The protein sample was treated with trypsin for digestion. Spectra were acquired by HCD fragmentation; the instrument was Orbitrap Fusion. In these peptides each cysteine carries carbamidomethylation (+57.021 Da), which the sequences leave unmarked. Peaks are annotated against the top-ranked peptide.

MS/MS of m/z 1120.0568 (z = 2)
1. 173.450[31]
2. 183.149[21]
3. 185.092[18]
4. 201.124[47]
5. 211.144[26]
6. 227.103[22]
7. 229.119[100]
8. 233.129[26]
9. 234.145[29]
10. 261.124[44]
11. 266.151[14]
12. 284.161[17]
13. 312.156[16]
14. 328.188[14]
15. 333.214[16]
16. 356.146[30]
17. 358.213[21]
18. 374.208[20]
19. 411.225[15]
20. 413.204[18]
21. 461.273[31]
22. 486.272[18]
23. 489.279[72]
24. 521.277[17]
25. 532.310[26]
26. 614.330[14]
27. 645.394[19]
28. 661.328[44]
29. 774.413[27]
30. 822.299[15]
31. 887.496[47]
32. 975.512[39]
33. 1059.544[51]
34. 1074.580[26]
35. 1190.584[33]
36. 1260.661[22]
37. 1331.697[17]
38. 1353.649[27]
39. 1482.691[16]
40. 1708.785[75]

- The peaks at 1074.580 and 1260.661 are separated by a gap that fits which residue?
  Spacing 186.081 -> tryptophan (W), residue mass 186.079.

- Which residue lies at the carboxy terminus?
  Lysine, written K.

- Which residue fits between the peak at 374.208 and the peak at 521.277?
  The gap comes to 147.069. The residue that fits is phenylalanine (F), residue mass 147.068.

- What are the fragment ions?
  261.124 = b2; 975.512 = y11; 461.273 = y5; 234.145 = y2; 1074.580 = y12; 532.310 = y6; 233.129 = a2; 1260.661 = y13; 358.213 = PIF internal; 374.208 = b3; 645.394 = y7; 486.272 = PIFQ internal; 521.277 = b4; 1331.697 = y14; 333.214 = y3; 614.330 = PIFQGA internal

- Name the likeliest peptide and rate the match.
  YPIFQGAMAWVSGGELAGAVSK
Confidence in the match: 0.90
Close rivals: none